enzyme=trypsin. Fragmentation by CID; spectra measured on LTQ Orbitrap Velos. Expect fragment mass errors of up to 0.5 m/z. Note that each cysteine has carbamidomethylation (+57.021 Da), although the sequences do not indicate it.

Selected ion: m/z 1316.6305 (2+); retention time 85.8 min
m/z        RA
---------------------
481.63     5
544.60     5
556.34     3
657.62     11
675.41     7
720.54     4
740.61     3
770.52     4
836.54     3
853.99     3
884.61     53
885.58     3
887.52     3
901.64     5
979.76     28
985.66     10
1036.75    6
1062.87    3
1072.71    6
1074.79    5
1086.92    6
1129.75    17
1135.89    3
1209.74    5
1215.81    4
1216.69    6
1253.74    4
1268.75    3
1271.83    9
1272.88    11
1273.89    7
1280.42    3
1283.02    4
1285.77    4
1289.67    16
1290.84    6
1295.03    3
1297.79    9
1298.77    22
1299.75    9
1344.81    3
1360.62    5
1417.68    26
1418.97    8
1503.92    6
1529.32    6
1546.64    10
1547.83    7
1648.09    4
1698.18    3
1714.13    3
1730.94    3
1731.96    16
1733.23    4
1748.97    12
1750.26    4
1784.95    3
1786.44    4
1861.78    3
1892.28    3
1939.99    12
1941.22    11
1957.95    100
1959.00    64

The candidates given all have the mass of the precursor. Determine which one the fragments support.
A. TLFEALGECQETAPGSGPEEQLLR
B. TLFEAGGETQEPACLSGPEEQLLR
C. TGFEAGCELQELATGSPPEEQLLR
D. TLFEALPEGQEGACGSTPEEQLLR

Choice D, TLFEALPEGQEGACGSTPEEQLLR. Matched b and y fragment ions: 9 for A, 4 for B, 4 for C and 21 for D.

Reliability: 99%
Ions assigned: 884.61 (y7), 985.66 (y8), 1072.71 (y9), 1129.75 (y10), 1289.67 (y11), 1360.62 (y12), 1417.68 (y13), 1546.64 (y14), 1731.96 (y16), 1957.95 (y18), 979.76 (y18^2), 1209.74 (y22^2), 675.41 (b6), 901.64 (b8), 1215.81 (b11), 1272.88 (b12), 1503.92 (b14), 1748.97 (b17), 770.52 (y6-NH3), 1271.83 (y11-H2O), 1939.99 (y18-H2O), 657.62 (b6-H2O), 1730.94 (b17-H2O), 885.58 (y7 13C), 1273.89 (b12 13C), 1290.84 (y11 13C), 1547.83 (y14 13C), 1959.00 (y18 13C)